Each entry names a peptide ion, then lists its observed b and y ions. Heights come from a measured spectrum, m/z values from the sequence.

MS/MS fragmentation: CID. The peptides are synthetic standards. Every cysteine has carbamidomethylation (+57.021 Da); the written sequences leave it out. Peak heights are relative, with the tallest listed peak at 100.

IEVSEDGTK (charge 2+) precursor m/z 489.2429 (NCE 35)
pico 243.134 intens. 50 = b2, pico 305.182 intens. 2 = y3, pico 342.202 intens. 8 = b3, pico 368.180 intens. 1 = y7++, pico 420.209 intens. 2 = y4
pico 429.234 intens. 1 = b4, pico 549.251 intens. 3 = y5, pico 636.284 intens. 27 = y6, pico 673.304 intens. 1 = b6, pico 735.352 intens. 100 = y7
pico 864.395 intens. 8 = y8

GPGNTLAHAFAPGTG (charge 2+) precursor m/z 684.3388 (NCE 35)
pico 331.161 intens. 39 = y4, pico 402.198 intens. 12 = y5, pico 567.788 intens. 5 = b12++, pico 596.299 intens. 5 = b13++, pico 611.315 intens. 2 = b7
pico 620.304 intens. 2 = y7, pico 646.823 intens. 19 = b14++, pico 655.828 intens. 2 = y14++, pico 748.374 intens. 3 = b8, pico 757.363 intens. 3 = y8
pico 819.411 intens. 3 = b9, pico 828.400 intens. 3 = y9, pico 941.484 intens. 2 = y10, pico 966.479 intens. 21 = b10, pico 1037.516 intens. 100 = b11
pico 1156.575 intens. 1 = y12

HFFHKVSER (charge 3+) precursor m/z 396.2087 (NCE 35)
pico 175.119 intens. 19 = y1, pico 245.635 intens. 3 = y4++, pico 285.135 intens. 30 = b2, pico 304.162 intens. 2 = y2, pico 309.682 intens. 35 = y5++
pico 349.182 intens. 100 = b5++, pico 378.212 intens. 23 = y6++, pico 391.194 intens. 50 = y3, pico 432.203 intens. 10 = b3, pico 442.232 intens. 3 = b7++
pico 451.746 intens. 25 = y7++, pico 490.262 intens. 80 = y4, pico 506.754 intens. 24 = b8++, pico 525.280 intens. 47 = y8++, pico 569.262 intens. 20 = b4
pico 618.357 intens. 12 = y5

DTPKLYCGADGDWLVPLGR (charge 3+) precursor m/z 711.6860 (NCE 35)
pico 420.758 intens. 4 = y7++, pico 442.277 intens. 96 = y4, pico 503.737 intens. 1 = b9++, pico 541.346 intens. 40 = y5, pico 564.296 intens. 2 = y10++
pico 589.761 intens. 1 = b11++, pico 599.814 intens. 2 = y11++, pico 628.325 intens. 1 = y12++, pico 647.274 intens. 6 = b12++, pico 654.430 intens. 24 = y6
pico 718.377 intens. 2 = b6, pico 740.314 intens. 22 = b13++, pico 789.872 intens. 3 = y14++, pico 796.856 intens. 48 = b14++, pico 840.509 intens. 5 = y7
pico 846.414 intens. 100 = y15++, pico 878.408 intens. 2 = b7, pico 935.429 intens. 1 = b8, pico 951.459 intens. 4 = b17++, pico 955.536 intens. 2 = y8
pico 958.988 intens. 4 = y17++, pico 979.969 intens. 1 = b18++, pico 1006.466 intens. 3 = b9, pico 1127.584 intens. 1 = y10, pico 1293.542 intens. 3 = b12

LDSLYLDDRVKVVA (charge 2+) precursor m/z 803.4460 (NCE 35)
pico 316.150 intens. 5 = b3, pico 416.287 intens. 2 = y4, pico 429.234 intens. 2 = b4, pico 507.801 intens. 1 = y9++, pico 515.355 intens. 1 = y5
pico 546.272 intens. 2 = b9++, pico 589.332 intens. 4 = y10++, pico 592.298 intens. 6 = b5, pico 595.806 intens. 9 = b10++, pico 645.874 intens. 7 = y11++
pico 659.854 intens. 15 = b11++, pico 671.456 intens. 10 = y6, pico 689.390 intens. 32 = y12++, pico 705.382 intens. 5 = b6, pico 709.388 intens. 100 = b12++
pico 746.904 intens. 3 = y13++, pico 758.922 intens. 73 = b13++, pico 786.483 intens. 21 = y7, pico 820.409 intens. 3 = b7, pico 901.510 intens. 10 = y8
pico 935.436 intens. 4 = b8, pico 1014.594 intens. 11 = y9, pico 1091.537 intens. 5 = b9, pico 1177.658 intens. 6 = y10, pico 1190.605 intens. 15 = b10
pico 1290.742 intens. 1 = y11, pico 1318.700 intens. 7 = b11

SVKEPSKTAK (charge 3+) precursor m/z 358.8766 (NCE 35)
pico 147.113 intens. 11 = y1, pico 160.102 intens. 3 = y3++, pico 187.108 intens. 14 = b2, pico 315.203 intens. 12 = b3, pico 316.192 intens. 92 = y6++
pico 319.198 intens. 9 = y3, pico 378.716 intens. 3 = b7++, pico 380.714 intens. 3 = y7++, pico 429.240 intens. 11 = b8++, pico 444.245 intens. 100 = b4
pico 447.293 intens. 4 = y4, pico 464.759 intens. 18 = b9++, pico 494.295 intens. 4 = y9++, pico 534.325 intens. 3 = y5, pico 541.298 intens. 1 = b5
pico 628.330 intens. 3 = b6, pico 631.377 intens. 7 = y6, pico 760.420 intens. 4 = y7